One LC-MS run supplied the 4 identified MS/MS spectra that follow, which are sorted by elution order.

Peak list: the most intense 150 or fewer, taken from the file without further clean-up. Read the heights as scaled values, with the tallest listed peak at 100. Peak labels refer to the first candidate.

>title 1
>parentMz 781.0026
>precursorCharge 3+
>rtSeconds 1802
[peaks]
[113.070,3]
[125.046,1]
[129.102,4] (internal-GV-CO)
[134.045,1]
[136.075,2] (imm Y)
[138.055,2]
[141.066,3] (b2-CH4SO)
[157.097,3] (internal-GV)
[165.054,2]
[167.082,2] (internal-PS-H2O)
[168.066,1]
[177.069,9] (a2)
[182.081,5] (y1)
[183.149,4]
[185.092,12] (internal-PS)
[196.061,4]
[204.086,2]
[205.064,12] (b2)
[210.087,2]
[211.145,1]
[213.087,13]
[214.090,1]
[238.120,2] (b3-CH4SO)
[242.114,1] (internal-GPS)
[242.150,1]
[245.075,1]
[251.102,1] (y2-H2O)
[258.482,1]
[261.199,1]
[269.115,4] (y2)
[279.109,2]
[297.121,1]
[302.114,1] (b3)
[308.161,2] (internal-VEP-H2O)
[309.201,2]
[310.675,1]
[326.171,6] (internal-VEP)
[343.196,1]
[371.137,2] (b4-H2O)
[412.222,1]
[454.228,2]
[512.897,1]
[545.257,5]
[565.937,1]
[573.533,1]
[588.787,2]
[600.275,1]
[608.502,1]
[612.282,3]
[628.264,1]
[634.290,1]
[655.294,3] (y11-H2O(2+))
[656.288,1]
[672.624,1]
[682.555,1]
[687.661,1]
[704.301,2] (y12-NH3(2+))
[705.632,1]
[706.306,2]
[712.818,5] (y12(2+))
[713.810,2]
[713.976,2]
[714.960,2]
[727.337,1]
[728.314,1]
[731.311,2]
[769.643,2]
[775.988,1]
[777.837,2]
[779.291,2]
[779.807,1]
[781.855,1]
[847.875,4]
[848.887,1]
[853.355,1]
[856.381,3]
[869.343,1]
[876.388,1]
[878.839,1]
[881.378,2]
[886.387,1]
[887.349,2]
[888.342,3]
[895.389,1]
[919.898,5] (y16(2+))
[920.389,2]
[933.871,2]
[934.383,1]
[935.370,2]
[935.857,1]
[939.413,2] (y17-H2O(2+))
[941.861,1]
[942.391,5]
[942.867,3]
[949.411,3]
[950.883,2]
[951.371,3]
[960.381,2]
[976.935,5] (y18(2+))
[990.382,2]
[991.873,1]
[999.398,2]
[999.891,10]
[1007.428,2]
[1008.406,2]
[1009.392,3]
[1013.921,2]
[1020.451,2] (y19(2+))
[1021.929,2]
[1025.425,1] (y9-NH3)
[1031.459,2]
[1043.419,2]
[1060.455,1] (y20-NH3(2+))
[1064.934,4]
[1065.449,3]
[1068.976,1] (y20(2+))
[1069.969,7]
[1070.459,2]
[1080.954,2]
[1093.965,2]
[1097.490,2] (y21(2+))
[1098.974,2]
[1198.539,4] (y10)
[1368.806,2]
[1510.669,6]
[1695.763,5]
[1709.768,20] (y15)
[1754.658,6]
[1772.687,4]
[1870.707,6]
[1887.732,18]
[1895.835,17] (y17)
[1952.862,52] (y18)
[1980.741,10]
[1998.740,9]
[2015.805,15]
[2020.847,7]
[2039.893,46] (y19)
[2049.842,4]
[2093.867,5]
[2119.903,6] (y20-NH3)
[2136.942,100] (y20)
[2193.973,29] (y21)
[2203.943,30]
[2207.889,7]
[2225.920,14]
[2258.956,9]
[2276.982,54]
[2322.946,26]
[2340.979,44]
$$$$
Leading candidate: M[Oxidation]GPSGGEGVEPERREAQDSSSY
Match probability: 0.99
Lower-ranked matches: none close
Modified residues: oxidation on M1
Calculated monoisotopic mass: 2339.9924 Da
Neutral mass: 2339.986 Da

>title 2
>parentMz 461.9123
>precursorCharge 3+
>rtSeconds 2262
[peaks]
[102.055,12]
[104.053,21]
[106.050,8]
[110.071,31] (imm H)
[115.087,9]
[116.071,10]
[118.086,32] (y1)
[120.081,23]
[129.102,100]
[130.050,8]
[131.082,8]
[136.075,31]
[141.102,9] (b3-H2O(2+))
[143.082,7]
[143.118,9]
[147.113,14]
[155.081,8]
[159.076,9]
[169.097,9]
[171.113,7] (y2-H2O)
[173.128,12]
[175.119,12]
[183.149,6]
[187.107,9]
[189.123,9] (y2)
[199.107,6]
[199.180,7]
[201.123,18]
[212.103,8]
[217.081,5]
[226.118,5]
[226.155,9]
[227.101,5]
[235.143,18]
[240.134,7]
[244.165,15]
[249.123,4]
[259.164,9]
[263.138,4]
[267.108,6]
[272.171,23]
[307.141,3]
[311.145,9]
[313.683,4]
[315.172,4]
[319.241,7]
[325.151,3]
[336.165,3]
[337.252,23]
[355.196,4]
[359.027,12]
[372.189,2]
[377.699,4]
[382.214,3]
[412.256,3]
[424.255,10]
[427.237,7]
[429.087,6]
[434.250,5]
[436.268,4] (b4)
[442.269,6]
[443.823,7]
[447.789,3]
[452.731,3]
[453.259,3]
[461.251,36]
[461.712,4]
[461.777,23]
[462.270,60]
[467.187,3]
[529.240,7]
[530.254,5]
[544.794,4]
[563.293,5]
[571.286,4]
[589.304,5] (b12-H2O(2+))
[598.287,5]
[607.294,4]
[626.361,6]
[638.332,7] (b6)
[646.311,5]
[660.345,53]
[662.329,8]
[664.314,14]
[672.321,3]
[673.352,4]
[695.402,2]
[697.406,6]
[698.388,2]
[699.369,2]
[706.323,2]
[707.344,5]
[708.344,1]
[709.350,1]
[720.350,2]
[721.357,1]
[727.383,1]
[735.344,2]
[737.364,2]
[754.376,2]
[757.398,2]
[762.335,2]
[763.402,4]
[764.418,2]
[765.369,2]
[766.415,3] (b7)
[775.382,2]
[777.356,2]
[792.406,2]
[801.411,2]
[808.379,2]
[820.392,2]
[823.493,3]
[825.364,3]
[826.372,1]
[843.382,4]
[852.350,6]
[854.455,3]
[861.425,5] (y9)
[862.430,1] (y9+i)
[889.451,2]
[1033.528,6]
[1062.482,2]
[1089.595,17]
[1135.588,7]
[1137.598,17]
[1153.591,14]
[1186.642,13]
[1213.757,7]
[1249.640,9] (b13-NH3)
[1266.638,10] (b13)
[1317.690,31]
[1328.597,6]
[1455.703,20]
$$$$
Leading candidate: KVAHSDKPGSTSAV
Match probability: 0.90
Lower-ranked matches: none close
Modified residues: none
Calculated monoisotopic mass: 1382.7154 Da
Neutral mass: 1382.715 Da

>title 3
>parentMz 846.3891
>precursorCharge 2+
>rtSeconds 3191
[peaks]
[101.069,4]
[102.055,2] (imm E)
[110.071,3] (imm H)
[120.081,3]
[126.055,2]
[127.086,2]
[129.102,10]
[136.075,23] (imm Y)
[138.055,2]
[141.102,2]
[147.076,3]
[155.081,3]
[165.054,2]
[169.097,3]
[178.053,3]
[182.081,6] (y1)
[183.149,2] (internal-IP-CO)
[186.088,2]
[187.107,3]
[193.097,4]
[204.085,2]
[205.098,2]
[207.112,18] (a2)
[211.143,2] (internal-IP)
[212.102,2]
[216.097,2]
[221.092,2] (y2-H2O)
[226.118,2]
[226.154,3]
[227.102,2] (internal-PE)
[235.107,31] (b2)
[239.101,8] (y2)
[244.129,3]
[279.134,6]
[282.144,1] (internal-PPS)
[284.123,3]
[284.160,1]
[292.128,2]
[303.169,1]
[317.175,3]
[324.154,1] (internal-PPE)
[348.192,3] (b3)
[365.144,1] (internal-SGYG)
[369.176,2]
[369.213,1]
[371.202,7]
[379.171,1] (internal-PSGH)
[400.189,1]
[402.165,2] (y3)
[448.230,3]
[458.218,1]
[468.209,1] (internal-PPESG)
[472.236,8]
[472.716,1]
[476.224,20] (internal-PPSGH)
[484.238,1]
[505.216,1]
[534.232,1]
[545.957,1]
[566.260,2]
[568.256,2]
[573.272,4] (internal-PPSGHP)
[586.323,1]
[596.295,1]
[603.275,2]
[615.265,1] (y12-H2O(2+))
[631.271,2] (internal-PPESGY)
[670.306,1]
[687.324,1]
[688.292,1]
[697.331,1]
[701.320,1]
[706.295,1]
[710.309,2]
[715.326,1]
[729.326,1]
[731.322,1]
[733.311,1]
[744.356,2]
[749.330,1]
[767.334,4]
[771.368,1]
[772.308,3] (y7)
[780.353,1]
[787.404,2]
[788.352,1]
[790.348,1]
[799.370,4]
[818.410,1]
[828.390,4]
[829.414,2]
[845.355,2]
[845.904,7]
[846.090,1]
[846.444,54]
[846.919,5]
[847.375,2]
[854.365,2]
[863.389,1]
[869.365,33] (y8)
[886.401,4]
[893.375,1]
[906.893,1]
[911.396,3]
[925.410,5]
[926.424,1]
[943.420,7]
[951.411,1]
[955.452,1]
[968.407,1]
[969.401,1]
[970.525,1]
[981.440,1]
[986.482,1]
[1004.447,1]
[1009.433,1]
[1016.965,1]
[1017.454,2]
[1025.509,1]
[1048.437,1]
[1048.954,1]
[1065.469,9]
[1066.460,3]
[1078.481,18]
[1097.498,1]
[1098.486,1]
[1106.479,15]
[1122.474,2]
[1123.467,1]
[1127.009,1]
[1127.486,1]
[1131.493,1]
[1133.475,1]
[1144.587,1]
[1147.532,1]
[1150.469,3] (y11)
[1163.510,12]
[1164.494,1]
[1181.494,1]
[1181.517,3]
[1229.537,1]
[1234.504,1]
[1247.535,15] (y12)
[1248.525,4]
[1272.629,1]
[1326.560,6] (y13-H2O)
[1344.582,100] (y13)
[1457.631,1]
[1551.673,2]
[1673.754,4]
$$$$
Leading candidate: AYIPPSGHPPESGYGY
Match probability: 0.99
Lower-ranked matches: none close
Modified residues: none
Calculated monoisotopic mass: 1690.7627 Da
Neutral mass: 1690.764 Da

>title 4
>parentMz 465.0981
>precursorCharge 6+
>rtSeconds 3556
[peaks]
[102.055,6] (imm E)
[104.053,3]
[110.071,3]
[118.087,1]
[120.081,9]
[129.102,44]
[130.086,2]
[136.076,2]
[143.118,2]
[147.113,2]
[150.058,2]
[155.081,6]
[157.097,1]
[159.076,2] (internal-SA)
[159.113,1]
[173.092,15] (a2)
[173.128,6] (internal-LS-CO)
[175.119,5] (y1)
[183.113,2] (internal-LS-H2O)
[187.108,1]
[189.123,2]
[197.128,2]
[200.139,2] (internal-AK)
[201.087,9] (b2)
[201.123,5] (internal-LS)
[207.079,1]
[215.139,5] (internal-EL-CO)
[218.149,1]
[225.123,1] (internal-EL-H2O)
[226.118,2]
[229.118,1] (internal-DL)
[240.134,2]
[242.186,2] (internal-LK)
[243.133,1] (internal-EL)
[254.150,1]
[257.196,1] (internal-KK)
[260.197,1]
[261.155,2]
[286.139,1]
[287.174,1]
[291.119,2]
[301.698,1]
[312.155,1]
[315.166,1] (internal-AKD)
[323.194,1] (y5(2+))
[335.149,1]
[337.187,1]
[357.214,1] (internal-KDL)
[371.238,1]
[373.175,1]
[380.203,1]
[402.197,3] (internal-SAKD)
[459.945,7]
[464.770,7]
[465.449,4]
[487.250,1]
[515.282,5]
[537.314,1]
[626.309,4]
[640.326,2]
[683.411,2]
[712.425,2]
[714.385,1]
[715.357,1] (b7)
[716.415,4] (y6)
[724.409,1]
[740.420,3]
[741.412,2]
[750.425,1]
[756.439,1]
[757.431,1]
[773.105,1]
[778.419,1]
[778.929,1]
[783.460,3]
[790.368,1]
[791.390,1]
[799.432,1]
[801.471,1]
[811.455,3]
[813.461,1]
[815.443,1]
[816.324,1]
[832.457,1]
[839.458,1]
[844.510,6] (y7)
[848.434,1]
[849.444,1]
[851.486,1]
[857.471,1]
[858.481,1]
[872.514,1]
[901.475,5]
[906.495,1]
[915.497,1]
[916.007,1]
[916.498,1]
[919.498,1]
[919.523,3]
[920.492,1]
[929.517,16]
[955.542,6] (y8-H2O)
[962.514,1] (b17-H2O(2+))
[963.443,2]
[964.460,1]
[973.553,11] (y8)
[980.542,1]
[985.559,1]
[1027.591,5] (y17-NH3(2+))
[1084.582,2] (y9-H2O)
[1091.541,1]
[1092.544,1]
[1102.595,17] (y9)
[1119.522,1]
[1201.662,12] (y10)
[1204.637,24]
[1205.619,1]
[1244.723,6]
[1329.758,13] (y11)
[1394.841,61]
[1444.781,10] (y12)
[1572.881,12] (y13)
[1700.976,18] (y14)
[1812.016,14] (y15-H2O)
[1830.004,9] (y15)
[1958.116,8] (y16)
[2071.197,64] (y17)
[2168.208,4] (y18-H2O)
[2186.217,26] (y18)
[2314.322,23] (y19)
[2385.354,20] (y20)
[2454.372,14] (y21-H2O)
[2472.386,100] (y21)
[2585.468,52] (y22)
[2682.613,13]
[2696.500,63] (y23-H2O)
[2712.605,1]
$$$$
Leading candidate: AELSAKDLKEKKDKVEEKAGRKER
Match probability: 0.99
Lower-ranked matches: none close
Modified residues: none
Calculated monoisotopic mass: 2784.5458 Da
Neutral mass: 2784.545 Da

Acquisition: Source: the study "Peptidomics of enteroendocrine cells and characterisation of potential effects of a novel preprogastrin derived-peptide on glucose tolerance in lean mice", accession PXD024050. Derived from Mus musculus. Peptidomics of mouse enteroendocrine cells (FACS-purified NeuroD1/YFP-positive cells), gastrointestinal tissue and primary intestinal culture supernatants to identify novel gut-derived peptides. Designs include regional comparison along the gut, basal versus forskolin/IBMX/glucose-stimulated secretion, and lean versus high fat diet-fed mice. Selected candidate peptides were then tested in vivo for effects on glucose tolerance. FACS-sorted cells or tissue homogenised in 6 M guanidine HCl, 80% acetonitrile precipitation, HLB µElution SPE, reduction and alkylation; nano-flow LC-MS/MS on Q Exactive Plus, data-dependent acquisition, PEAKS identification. The experiment did not involve protease digestion of the sample.